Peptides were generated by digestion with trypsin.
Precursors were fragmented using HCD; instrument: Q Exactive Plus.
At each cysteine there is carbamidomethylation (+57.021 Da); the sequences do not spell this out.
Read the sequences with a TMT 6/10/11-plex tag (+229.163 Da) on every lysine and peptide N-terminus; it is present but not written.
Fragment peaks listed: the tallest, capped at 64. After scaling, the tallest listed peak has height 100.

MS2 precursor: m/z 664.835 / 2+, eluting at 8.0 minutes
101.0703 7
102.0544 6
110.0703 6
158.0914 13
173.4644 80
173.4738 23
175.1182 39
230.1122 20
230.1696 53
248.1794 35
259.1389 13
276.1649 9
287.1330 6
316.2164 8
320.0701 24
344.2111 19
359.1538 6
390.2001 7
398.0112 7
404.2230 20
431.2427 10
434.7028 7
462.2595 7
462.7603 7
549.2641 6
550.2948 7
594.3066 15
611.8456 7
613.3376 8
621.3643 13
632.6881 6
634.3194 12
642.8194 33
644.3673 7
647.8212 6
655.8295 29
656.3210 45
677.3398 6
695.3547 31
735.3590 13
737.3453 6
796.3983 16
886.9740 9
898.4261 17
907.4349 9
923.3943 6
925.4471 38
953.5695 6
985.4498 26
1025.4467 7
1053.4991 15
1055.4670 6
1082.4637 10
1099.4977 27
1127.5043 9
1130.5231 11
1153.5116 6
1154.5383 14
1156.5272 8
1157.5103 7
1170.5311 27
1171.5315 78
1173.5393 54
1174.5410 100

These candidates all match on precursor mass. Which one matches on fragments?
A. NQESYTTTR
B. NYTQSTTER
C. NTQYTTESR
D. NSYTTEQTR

D - NSYTTEQTR.

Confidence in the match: almost certain, 99%
What each peak is: intact tag = 230.1696, precursor-NH3^2+ = 656.3210, y1 = 175.1182, b6 = 925.4471, b4 = 695.3547, precursor-H2O^2+ = 655.8295, y8 = 985.4498, y3 = 404.2230, b1 = 344.2111, y7 = 898.4261, b5 = 796.3983, b3 = 594.3066, b7 = 1053.4991, b8 = 1154.5383, y2-NH3 = 259.1389, y6 = 735.3590, y1-NH3 = 158.0914, b2 = 431.2427, b6-H2O = 907.4349, y2 = 276.1649, a1 = 316.2164, Imm-Q = 101.0703, Imm-E = 102.0544, b4-H2O = 677.3398, internal-TEQ = 359.1538